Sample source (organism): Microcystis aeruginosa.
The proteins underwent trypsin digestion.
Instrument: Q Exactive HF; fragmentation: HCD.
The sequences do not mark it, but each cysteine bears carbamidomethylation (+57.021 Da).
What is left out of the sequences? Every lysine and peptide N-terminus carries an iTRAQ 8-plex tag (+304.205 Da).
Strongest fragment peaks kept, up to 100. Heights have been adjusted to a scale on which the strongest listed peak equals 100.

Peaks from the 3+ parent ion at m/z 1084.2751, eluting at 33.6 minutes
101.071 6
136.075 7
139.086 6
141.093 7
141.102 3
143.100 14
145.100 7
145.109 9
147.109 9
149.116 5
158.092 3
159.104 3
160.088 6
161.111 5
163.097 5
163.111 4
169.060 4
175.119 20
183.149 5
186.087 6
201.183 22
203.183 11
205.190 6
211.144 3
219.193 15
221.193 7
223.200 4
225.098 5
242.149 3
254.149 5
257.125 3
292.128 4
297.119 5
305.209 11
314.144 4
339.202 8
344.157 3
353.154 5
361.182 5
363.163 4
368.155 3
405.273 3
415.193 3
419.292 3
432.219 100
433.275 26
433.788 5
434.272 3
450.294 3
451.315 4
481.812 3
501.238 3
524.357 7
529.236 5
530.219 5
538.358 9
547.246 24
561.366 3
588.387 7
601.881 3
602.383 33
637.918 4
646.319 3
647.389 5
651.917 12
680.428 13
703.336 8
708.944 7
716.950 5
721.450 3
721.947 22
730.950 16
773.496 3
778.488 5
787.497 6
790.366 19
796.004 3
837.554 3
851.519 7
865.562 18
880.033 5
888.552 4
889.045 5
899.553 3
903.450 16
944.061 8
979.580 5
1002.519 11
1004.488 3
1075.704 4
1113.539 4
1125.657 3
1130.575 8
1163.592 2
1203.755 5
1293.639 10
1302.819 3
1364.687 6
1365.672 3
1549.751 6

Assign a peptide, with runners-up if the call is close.
QKPIQVGTIQGQAYQVISGVN(deam)AGER, high

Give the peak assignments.
imm(Q) 101.071, imm(Y) 136.075, y1-NH3 158.092, y1 175.119, internal PI-CO 183.149, internal QG 186.087, internal PI 211.144, internal IQ 242.149, internal GQA 257.125, internal YQ 292.128, cleaved tag 305.209, internal QGQ 314.144, internal PIQ 339.202, y3-NH3 344.157, y3 361.182, internal QAY 363.163, a1 405.273, y4-NH3 415.193, y4 432.219, b1 433.275, b3²⁺ 481.812, y5-H2O 529.236, y5-NH3 530.219, b4²⁺ 538.358, y5 547.246, b5²⁺ 602.383, y6 646.319, b6²⁺ 651.917, b7²⁺ 680.428, y7 703.336, b8-H2O²⁺ 721.947, b8²⁺ 730.950, b9-H2O²⁺ 778.488, b9²⁺ 787.497, y8 790.366, b10²⁺ 851.519, b2 865.562, b11²⁺ 880.033, y9 903.450, b12²⁺ 944.061, b13²⁺ 979.580, y10 1002.519, b4 1075.704, y11-NH3 1113.539, y11 1130.575, b5 1203.755, y12 1293.639, b6 1302.819, y13 1364.687, y15 1549.751